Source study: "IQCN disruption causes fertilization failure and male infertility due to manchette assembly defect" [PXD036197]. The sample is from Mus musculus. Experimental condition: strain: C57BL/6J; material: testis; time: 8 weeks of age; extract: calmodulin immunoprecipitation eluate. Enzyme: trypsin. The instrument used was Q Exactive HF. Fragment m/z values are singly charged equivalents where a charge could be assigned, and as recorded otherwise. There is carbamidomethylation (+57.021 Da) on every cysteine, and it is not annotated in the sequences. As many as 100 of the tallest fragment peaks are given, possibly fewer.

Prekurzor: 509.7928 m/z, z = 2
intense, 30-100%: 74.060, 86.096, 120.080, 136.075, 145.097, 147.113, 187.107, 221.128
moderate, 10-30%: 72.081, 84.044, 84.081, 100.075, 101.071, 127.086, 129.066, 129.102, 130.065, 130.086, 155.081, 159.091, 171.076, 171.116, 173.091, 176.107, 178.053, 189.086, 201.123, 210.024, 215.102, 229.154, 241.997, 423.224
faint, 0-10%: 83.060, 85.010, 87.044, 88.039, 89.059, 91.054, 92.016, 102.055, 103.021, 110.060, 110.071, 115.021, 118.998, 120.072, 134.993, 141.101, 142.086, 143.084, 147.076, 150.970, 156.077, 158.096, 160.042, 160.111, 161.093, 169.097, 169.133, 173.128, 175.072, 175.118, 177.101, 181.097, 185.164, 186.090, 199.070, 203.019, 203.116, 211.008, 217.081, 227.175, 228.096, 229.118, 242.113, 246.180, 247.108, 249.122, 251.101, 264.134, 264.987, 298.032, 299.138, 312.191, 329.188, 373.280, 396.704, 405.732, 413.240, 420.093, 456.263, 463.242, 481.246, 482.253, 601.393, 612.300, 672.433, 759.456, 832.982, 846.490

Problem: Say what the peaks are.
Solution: 147.113 y1; 373.280 y3; 601.393 y5; 672.433 y6; 759.456 y7; 846.490 y8; 173.091 b2; 129.102 y1-H2O; 130.086 y1-NH3; 155.081 b2-H2O; 242.113 b3-H2O; 145.097 a2; 74.060 imm. T; 84.081 imm. K-NH3; 86.096 imm. L/I; 88.039 imm. D

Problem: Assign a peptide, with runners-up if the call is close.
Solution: ATSSALDLLK (0.99)

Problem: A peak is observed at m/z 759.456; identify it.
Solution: The peak at m/z 759.456 is assigned to y7, which represents the last 7 residues (SALDLLK), charge 1+.

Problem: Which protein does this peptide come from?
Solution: Cancer-associated gene 1 protein homolog (Cage1, Q5IR70), residues 474 to 483.

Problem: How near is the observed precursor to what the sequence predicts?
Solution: The theoretical m/z is 509.7926, which gives an error of +0.4 ppm.

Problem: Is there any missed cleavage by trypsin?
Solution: None present.